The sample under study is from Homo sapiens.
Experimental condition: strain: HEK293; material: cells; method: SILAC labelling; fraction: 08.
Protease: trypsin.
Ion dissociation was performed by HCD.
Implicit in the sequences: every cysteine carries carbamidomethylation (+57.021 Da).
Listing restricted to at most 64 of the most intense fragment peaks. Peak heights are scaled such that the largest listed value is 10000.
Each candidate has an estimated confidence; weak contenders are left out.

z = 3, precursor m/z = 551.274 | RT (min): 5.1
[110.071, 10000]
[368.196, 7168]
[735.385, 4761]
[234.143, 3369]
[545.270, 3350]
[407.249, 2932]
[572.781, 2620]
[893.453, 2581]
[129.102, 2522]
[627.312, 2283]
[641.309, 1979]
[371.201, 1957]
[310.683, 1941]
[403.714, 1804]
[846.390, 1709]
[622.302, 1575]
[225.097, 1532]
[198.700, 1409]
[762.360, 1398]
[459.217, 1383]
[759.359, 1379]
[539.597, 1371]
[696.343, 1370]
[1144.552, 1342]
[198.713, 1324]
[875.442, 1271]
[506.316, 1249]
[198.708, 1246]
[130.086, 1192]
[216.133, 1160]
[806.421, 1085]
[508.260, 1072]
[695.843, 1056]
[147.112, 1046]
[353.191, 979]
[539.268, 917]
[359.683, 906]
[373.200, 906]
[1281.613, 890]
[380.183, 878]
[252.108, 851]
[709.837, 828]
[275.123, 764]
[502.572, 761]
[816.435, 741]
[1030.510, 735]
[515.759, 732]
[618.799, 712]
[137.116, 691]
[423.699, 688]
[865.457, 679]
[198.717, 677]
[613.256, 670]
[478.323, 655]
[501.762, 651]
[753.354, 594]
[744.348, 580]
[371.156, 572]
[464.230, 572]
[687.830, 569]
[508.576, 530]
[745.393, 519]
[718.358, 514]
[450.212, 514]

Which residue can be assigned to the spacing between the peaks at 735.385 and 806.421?
With a residue mass of 71.037, alanine (A) matches the gap of 71.036.

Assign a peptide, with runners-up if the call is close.
RLHVNDASHNHHSK
How sure: high

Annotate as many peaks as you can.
{"immonium H": 110.071, "y1-H2O": 129.102, "y1-NH3": 130.086, "y1": 147.112, "y2-H2O": 216.133, "internal-SH": 225.097, "y2": 234.143, "internal-HN": 252.108, "internal-HH": 275.123, "b5(2+)": 310.683, "y3-H2O": 353.191, "b6-NH3(2+)": 359.683, "b6(2+)": 368.196, "y3": 371.201, "y6(2+)": 380.183, "b7(2+)": 403.714, "b3": 407.249, "y7(2+)": 423.699, "y8-H2O(2+)": 450.212, "y8(2+)": 459.217, "a4": 478.323, "b4": 506.316, "y4": 508.260, "b9(2+)": 515.759, "p-H2O(3+)": 545.270, "b10(2+)": 572.781, "y5": 622.302, "b11(2+)": 641.309, "b12(2+)": 709.837, "b6-NH3": 718.358, "b6": 735.385, "b13-H2O(2+)": 744.348, "b13(2+)": 753.354, "y6": 759.359, "b7": 806.421, "y7": 846.390, "a8": 865.457, "b8-H2O": 875.442, "b8": 893.453, "b9": 1030.510, "b10": 1144.552, "b11": 1281.613}

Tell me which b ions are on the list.
b3, b4, b5, b6, b7, b8, b9, b10, b11, b12 and b13.